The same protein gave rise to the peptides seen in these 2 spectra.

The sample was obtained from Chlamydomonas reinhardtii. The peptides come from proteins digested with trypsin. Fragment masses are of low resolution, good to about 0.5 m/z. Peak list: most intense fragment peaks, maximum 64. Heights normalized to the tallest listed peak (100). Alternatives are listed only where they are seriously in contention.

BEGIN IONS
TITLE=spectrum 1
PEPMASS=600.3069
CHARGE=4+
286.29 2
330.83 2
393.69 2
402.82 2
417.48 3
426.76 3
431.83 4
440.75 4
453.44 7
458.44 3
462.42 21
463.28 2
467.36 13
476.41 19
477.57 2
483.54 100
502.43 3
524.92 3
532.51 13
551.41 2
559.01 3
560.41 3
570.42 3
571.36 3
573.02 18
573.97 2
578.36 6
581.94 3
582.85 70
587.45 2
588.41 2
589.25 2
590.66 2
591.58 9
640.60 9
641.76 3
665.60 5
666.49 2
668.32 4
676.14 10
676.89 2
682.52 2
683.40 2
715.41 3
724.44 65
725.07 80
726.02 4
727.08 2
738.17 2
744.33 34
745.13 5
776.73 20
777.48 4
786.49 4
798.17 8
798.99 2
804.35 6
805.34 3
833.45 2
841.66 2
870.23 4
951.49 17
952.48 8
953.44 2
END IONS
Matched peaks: 640.60 (y(11)^2+), 676.14 (y(12)^2+), 724.44 (y(13)^2+), 483.54 (y(13)^3+), 798.17 (y(14)^2+), 532.51 (y(14)^3+), 744.33 (y(20)^3+), 776.73 (y(21)^3+), 804.35 (b(8)), 951.49 (b(9)), 476.41 (b(9)^2+), 560.41 (b(11)^2+), 467.36 (b(9)-H2O^2+), 805.34 (b(8) iso1), 952.48 (b(9) iso1)
Ranked matches:
1. APGRYDGSFPAYIGIFDKPAQK | 99%

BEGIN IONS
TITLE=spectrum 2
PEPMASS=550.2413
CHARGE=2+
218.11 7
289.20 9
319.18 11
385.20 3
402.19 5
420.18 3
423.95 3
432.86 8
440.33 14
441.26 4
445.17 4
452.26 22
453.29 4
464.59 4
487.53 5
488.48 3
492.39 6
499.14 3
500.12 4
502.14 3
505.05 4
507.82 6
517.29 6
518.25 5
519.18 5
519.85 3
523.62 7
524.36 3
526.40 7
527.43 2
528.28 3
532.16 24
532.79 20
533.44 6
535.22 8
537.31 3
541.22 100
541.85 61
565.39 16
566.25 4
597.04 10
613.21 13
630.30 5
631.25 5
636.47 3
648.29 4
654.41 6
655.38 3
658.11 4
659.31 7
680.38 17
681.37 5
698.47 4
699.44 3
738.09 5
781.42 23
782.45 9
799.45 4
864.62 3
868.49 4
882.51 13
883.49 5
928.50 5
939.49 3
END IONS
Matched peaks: 289.20 (y(2)), 452.26 (y(3)), 565.39 (y(4)), 680.38 (y(5)), 781.42 (y(6)), 882.51 (y(7)), 939.49 (y(8)), 218.11 (b(2)), 319.18 (b(3)), 420.18 (b(4)), 535.22 (b(5)), 648.29 (b(6)), 402.19 (b(4)-H2O), 517.29 (b(5)-H2O), 630.30 (b(6)-H2O), 541.22 (parent-H2O^2+), 453.29 (y(3) iso1), 566.25 (y(4) iso1), 681.37 (y(5) iso1), 782.45 (y(6) iso1), 883.49 (y(7) iso1)
Ranked matches:
1. C(cam)GTTDLYNR | 99%

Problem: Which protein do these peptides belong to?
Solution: Sulfotransferase (CHLRE_09g387250v5, A8IZI4).

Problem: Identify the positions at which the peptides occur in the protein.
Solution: CGTTDLYNR (105-113), APGRYDGSFPAYIGIFDKPAQK (143-164).

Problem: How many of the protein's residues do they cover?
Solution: Residue count: 31 covered of 388 total (8%).